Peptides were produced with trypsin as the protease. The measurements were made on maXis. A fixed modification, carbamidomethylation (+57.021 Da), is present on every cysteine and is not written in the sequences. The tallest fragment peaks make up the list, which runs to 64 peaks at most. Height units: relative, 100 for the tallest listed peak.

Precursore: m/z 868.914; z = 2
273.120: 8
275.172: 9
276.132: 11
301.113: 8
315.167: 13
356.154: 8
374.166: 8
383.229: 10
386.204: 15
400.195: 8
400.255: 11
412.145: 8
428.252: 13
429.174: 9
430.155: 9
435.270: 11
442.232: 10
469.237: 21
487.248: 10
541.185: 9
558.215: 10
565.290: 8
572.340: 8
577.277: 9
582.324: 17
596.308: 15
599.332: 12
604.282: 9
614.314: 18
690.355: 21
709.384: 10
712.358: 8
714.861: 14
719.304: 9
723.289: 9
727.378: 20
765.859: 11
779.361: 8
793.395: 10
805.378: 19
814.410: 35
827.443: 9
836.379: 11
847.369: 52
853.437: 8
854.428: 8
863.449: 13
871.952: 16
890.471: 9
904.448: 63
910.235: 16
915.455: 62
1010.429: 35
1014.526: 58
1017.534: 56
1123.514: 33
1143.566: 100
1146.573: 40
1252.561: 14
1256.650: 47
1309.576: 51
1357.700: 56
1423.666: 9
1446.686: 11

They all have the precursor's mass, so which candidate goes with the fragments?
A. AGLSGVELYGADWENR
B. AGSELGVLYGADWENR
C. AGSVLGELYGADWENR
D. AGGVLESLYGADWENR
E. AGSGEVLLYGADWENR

The answer is AGSVLGELYGADWENR, option C.

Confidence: almost certain, 99%
Fragment matches: y4 = 604.282 | y5 = 719.304 | y7 = 847.369 | y8 = 1010.429 | y9 = 1123.514 | y10 = 1252.561 | y11 = 1309.576 | b4 = 315.167 | b5 = 428.252 | b7 = 614.314 | b9 = 890.471 | y3-H2O = 400.195 | b7-H2O = 596.308 | b8-H2O = 709.384 | a5 = 400.255